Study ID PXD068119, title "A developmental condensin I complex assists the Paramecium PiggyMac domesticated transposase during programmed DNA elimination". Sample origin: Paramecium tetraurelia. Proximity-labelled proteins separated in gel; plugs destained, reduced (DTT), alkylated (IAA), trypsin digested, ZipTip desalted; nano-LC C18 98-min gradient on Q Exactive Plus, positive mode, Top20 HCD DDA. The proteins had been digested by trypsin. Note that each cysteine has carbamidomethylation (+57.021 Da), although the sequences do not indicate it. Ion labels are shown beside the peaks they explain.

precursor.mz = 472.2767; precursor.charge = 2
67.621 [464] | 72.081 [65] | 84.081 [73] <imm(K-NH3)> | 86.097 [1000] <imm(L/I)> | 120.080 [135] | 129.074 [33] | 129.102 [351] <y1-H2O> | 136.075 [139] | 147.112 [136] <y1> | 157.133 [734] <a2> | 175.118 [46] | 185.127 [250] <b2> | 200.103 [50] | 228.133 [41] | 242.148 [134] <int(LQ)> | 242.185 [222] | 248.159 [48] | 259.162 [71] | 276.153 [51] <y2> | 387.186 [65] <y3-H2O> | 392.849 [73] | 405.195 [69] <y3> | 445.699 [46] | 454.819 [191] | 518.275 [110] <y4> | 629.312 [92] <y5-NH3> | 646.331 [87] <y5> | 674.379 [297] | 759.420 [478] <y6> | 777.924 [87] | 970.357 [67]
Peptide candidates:
* ALLQIEEK | 99%
PTMs: none | Molecular formula: C42H74N10O14 | Precursor mass error: +0.3 ppm | Explained intensity: 64% | Backbone bonds with an ion: 6 of 7 | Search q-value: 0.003 | Observed mass: 942.539 Da